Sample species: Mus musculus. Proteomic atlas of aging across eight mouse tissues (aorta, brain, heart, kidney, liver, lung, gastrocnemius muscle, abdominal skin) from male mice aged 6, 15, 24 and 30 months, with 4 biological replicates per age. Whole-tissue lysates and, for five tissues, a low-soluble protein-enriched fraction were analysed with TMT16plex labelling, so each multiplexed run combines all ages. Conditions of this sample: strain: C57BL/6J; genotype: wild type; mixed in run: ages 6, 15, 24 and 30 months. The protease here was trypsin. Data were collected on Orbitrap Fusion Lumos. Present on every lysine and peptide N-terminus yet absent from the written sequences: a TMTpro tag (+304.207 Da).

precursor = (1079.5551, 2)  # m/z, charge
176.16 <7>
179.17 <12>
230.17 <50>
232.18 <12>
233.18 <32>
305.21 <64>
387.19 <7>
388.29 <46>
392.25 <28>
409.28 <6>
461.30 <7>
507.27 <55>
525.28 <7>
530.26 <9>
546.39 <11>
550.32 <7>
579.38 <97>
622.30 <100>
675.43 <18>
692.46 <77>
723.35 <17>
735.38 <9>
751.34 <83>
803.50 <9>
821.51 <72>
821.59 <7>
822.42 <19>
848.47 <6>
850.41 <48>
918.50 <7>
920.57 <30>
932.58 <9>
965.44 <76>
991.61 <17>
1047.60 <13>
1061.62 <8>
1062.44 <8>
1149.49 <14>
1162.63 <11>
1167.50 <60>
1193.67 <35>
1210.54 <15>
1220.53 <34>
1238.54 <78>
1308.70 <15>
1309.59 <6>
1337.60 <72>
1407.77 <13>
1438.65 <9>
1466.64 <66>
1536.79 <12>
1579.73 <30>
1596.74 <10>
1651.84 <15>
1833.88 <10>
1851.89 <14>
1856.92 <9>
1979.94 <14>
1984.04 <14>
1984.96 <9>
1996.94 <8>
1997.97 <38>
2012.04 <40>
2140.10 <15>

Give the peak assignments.
579.38 y2 +KQ; 692.46 y3 +L; 821.51 y4 +E; 920.57 y5 +V; 991.61 y6 +A; 1193.67 y8 +DS; 1308.70 y9 +D; 1407.77 y10 +V; 1651.84 y12 +DE; 392.25 b1 +S; 507.27 b2 +D; 622.30 b3 +D; 751.34 b4 +E; 850.41 b5 +V; 965.44 b6 +D; 1167.50 b8 +DS; 1238.54 b9 +A; 1337.60 b10 +V; 1466.64 b11 +E; 1579.73 b12 +L; 2012.04 b13 +K; 675.43 y3-NH3; 803.50 y4-H2O; 1061.62 y7-NH3; 1149.49 b8-H2O; 1220.53 b9-H2O; 723.35 a4; 822.42 a5; 1210.54 a9; 1438.65 a11; 1984.04 a13; 387.19 int. SAVE; 546.39 int. LK; 305.21 tag ion

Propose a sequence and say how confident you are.
#1 SDDEVDDSAVELKQ (confidence 0.99)

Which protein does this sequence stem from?
Collagen alpha-3(VI) chain (Col6a3, E9PWQ3), residues 1345 to 1358.